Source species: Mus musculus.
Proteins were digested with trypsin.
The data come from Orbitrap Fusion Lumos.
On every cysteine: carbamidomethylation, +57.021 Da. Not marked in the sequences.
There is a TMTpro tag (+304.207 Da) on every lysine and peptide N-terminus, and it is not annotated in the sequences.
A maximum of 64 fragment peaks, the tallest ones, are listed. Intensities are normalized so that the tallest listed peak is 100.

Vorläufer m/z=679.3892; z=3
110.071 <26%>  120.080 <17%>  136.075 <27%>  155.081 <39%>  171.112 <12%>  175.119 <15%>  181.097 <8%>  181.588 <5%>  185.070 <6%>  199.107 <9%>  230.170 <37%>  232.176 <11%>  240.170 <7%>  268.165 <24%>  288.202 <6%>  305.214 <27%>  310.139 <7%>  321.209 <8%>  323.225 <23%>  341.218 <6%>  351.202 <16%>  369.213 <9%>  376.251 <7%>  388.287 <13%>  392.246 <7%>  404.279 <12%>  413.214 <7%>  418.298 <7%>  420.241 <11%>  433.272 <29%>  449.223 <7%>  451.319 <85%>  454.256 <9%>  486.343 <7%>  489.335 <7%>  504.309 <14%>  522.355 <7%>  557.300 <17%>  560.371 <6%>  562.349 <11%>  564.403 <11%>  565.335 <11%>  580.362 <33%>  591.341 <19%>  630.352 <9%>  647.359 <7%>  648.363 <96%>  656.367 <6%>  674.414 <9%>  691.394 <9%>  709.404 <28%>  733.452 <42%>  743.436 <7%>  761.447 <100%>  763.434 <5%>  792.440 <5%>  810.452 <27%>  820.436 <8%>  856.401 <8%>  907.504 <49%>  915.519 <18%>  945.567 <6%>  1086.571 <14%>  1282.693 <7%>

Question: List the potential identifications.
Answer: QASGIPGLTPTEEK
Certainty: near certain

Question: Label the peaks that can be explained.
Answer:
mz,ion
761.447,b5
648.363,b4
451.319,y1
907.504,y5
733.452,a5
155.081,internal PG
580.362,y2
433.272,b1
709.404,y3
810.452,y4
305.214,cleaved tag
268.165,internal GIP
591.341,b3
915.519,b7
504.309,b2
171.112,internal GI
562.349,y2-H2O
454.256,y5^2
199.107,internal TP
369.213,internal PGLT
691.394,y3-H2O
630.352,b4-H2O
181.097,internal TP-H2O
743.436,b5-H2O
792.440,y4-H2O

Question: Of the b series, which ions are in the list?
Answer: b1, b2, b3, b4, b5 and b7.

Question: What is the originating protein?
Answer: Cytochrome P450 20A1 (Cyp20a1, Q8BKE6), residues 28 to 41.